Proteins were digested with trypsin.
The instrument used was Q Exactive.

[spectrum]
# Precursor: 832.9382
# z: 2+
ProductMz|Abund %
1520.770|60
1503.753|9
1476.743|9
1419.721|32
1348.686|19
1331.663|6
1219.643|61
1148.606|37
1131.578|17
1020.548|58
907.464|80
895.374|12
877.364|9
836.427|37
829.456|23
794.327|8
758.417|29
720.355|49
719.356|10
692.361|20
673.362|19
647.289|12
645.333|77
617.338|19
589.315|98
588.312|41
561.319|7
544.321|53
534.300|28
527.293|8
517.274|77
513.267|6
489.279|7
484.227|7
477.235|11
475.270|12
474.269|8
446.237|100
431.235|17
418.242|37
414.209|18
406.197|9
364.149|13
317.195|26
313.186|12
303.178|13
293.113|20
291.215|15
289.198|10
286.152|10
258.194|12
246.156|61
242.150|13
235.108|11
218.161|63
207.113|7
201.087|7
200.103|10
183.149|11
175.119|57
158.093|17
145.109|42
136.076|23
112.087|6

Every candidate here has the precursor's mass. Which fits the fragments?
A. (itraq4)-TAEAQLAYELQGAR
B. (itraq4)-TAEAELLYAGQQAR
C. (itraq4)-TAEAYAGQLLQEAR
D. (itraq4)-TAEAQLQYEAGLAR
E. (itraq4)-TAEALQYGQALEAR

A, (itraq4)-TAEAQLAYELQGAR. Match counts for b and y ions: 19 for A, 9 for B, 9 for C, 13 for D and 11 for E.

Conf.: 99%
Marked peaks:
* 112.087 = Imm-R-NH3
* 136.076 = Imm-Y
* 145.109 = cleaved tag
* 158.093 = y1-NH3
* 175.119 = y1
* 200.103 = int. AQ
* 201.087 = int. AE
* 207.113 = int. AY-CO
* 218.161 = a1
* 235.108 = int. AY
* 242.150 = int. QL
* 246.156 = b1
* 286.152 = y3-NH3
* 289.198 = a2
* 293.113 = int. YE
* 303.178 = y3
* 313.186 = int. AQL
* 317.195 = b2
* 364.149 = int. AYE
* 406.197 = int. YEL
* 414.209 = y4-NH3
* 418.242 = a3
* 431.235 = y4
* 446.237 = b3
* 477.235 = int. LAYE
* 489.279 = a4
* 517.274 = b4
* 527.293 = y5-NH3
* 544.321 = y5
* 617.338 = a5
* 645.333 = b5
* 673.362 = y6
* 758.417 = b6
* 829.456 = b7
* 836.427 = y7
* 907.464 = y8
* 1020.548 = y9
* 1131.578 = y10-NH3
* 1148.606 = y10
* 1219.643 = y11
* 1331.663 = y12-NH3
* 1348.686 = y12
* 1419.721 = b12